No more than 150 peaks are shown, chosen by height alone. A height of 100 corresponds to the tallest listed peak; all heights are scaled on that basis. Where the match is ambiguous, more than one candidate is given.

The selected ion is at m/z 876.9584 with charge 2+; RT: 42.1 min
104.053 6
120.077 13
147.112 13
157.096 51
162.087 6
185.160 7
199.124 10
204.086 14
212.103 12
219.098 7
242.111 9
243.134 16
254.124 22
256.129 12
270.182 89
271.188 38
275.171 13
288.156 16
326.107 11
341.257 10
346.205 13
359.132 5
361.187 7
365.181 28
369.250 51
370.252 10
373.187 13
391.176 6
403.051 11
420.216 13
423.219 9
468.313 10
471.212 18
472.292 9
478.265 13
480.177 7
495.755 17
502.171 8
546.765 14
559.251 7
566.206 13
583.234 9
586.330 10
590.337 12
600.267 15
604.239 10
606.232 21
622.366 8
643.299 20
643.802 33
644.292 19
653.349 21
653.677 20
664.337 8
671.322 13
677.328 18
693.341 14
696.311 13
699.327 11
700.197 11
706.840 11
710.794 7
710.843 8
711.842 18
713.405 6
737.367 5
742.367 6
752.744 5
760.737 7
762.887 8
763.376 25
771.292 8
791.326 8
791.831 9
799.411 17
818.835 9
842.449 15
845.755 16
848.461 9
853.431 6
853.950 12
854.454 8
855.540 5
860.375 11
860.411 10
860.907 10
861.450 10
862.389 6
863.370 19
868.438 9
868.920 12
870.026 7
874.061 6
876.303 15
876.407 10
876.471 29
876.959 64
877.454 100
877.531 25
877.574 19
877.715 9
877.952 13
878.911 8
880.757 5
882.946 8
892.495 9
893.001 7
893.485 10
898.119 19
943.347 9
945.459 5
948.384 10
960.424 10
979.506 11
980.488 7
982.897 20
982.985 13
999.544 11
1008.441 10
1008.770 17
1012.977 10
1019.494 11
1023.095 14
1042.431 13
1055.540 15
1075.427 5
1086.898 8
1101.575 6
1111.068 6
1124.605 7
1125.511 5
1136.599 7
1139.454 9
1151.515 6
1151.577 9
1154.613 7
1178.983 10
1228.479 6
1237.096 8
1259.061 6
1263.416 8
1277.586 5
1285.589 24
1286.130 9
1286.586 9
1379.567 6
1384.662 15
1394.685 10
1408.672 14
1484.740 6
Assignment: [Carbamyl]-LLVVPQDGSHWLSMK (highly likely, 90%)
Modifications: carbamylation on the N-terminus
Formula: C79H125N21O22S
Theoretical neutral mass: 1751.9029 Da
Error: -0.4 ppm
Protein match: UDP-glucuronosyltransferase 1A6 (UGT1A6, P19224)
Species: Homo sapiens
Precursor neutral mass: 1751.902 Da
Marked peaks: 104.05 -> immonium M, 147.11 -> y1+, 157.10 -> b1+, 270.18 -> b2+, 271.19 -> b2+ iso1, 341.26 -> a3+, 365.18 -> y3+, 369.25 -> b3+, 370.25 -> b3+ iso1, 468.31 -> b4+, 478.27 -> y4+, 643.30 -> y11++, 664.34 -> y5+, 742.37 -> y13++, 868.44 -> precursor-NH3++, 945.46 -> y8+, 1285.59 -> y11+, 1286.59 -> y11+ iso1, 1384.66 -> y12+

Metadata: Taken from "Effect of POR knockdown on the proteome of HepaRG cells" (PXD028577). The sample comes from Homo sapiens. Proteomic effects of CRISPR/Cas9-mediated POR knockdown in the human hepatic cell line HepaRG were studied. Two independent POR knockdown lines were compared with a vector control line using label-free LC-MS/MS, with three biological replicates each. Digestion protease: trypsin. The spectra were recorded on 6550 iFunnel Q-TOF LC/MS.